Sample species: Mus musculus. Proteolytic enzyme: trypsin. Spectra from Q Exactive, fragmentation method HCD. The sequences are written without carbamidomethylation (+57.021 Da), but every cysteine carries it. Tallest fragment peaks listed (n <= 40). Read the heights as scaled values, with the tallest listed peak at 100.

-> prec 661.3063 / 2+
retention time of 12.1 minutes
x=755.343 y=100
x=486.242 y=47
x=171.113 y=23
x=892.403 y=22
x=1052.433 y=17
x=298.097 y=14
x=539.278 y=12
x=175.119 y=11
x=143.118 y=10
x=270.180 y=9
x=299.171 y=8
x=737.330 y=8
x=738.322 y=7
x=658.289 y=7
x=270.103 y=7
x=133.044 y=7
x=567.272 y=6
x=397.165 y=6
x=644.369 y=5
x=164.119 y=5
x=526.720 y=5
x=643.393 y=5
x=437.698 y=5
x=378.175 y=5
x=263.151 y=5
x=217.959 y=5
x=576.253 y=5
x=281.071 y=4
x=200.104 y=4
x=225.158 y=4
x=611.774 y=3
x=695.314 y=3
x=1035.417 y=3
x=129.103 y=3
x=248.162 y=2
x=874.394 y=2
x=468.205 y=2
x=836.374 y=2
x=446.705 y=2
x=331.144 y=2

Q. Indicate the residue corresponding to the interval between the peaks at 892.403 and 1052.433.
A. Subtraction gives 160.030, which matches the residue mass of cysteine (C) with carbamidomethylation (160.031).

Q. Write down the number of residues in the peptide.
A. 12 residues long.

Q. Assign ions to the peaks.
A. 175.119 y1+; 486.242 y4+; 658.289 y6+; 755.343 y7+; 378.175 y7++; 892.403 y8+; 446.705 y8++; 1052.433 y9+; 526.720 y9++; 576.253 y10++; 611.774 y11++; 171.113 b2+; 270.180 b3+; 567.272 b5+; 836.374 b8+; 737.330 y7-H2O+; 738.322 y7-NH3+; 874.394 y8-H2O+; 437.698 y8-H2O++; 143.118 a2+; 539.278 a5+; 270.103 internal-CH-CO; 298.097 internal-CH; 331.144 internal-AVC; 397.165 internal-VCH; 468.205 internal-AVCH; 133.044 immonium C(cam)

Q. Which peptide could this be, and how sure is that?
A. VAVCHPGDHSSR
Reliability: 0.99